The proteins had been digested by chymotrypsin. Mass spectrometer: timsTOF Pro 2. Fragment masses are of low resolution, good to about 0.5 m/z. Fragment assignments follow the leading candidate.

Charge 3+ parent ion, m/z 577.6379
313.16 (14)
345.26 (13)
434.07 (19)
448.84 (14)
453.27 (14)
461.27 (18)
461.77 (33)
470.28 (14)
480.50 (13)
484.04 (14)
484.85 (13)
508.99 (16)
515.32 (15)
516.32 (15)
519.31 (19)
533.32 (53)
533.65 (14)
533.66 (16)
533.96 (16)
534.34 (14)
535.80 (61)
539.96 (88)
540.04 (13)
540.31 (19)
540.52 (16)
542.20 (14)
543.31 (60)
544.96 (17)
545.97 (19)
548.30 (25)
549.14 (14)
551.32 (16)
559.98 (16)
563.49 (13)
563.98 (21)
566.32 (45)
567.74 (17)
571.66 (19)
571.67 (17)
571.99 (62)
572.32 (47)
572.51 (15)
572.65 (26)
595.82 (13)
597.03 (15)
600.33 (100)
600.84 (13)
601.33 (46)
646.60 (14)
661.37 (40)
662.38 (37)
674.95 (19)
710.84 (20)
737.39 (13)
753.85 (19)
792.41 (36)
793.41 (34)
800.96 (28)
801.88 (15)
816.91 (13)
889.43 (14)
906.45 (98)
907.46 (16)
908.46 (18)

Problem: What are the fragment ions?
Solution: 345.26 (y3 +GRL), 533.32 (y5 +TS), 661.37 (y6 +Q), 792.41 (y7 +M), 906.45 (y8 +N), 566.32 (y10^2 +PK), 737.39 (y14^2), 543.31 (b5), 600.33 (b6 +G), 470.28 (b9^2 +PKN), 535.80 (b10^2 +M), 515.32 (y5-18 or a5), 571.99 (prec-18^3), 907.46 (y8 M+1)

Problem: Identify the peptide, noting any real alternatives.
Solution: RTSPTGPKNMQTSGRL (99%)

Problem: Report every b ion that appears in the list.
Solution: b5, b6, b9 and b10.

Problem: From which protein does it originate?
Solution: Microtubule-associated protein RP/EB family member 3 (MAPRE3, Q9UPY8), residues 160 to 175.